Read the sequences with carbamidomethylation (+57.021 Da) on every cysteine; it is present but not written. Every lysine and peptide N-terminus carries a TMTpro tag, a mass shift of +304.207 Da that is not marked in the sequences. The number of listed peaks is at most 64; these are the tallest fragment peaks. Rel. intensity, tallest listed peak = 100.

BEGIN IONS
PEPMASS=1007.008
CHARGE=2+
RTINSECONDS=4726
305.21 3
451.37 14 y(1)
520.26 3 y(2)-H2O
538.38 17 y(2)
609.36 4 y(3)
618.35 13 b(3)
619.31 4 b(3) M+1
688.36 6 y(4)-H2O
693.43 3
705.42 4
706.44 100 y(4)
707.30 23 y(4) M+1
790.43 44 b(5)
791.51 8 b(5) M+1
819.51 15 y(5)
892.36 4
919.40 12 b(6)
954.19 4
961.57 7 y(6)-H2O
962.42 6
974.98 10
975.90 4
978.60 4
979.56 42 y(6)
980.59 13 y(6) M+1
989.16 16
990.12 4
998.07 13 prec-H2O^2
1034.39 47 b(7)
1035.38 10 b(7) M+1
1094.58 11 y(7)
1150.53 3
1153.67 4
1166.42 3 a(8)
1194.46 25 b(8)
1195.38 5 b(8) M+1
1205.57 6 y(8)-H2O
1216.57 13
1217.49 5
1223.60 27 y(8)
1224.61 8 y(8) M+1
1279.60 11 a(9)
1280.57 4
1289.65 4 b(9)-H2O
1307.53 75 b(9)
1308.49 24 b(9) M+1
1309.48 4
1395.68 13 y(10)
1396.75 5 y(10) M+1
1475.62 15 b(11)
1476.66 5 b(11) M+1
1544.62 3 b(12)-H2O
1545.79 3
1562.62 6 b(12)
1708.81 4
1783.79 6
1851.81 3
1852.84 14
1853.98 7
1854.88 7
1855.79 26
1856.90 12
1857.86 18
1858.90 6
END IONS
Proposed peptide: PSEGDEDCLPASK, 0.99
Theoretical neutral mass: 2012.0018 Da; Backbone bonds with an ion: 9 of 12; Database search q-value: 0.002; From protein: Ribonuclease P protein subunit p30 (RPP30, P78346); Precursor neutral mass: 2012.001 Da

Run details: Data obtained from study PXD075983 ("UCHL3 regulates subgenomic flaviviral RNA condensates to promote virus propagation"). The sample was obtained from Homo sapiens. The sample: strain: HEK293; material: streptavidin pulldown of cell lysate; extract: biotinylated proteins (BASU proximity labelling, streptavidin enrichment); mixed conditions: ZIKV sfRNA-BoxB or control RNA motif, Zika virus or mock infection. Enzyme: trypsin. The peptide ions were fragmented by CID; the mass spectrometer was Q Exactive HF. Fragment m/z values are accurate only to about 0.5.